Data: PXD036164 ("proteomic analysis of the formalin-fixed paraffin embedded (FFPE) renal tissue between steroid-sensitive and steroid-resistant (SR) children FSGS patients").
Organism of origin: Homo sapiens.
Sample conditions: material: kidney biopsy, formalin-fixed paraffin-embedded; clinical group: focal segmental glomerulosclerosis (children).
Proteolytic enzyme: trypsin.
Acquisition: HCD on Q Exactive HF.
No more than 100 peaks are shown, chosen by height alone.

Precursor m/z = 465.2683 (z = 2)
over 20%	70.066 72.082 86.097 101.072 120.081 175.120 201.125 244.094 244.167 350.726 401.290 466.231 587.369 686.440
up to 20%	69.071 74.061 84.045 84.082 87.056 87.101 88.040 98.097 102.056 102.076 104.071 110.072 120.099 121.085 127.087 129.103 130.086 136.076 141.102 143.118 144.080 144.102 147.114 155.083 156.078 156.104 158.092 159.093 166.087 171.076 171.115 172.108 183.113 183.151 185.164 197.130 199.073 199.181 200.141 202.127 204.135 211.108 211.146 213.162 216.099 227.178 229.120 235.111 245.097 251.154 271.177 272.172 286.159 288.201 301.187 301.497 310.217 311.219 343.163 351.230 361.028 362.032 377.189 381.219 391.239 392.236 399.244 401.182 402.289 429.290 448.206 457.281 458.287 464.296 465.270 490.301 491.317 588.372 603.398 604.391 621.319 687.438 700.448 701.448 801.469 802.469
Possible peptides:
1. [+57.0215]-ADVWLIR (high)
Modifications: carbamidomethylation on the N-terminus; Formula: C43H68N12O11; Monoisotopic mass: 928.5131 Da; Precursor mass error: +9.7 ppm; Intensity explained: 46%; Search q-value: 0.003; Protein: UDP-glucuronosyltransferase 2B7 (UGT2B7, P16662); Residues: 253-259; Protein's organism: Homo sapiens; Observed mass: 928.522 Da
Fragment annotation: 72.082: V immonium, 86.097: L/I immonium, 87.101: L/I immonium M+1, 88.040: D immonium, 101.072: a1, 102.076: a1 M+1, 158.092: y1-NH3, 159.093: W immonium, 175.120: y1, 199.181: internal LI-CO, 216.099: a2, 227.178: internal LI, 244.094: b2, 245.097: b2 M+1, 271.177: y2-NH3, 286.159: internal VW, 288.201: y2, 343.163: b3, 392.236: y6-H2O^2, 399.244: internal VWL, 401.182: internal DVW, 401.290: y3, 587.369: y4, 588.372: y4 M+1, 686.440: y5, 687.438: y5 M+1, 801.469: y6, 802.469: y6 M+1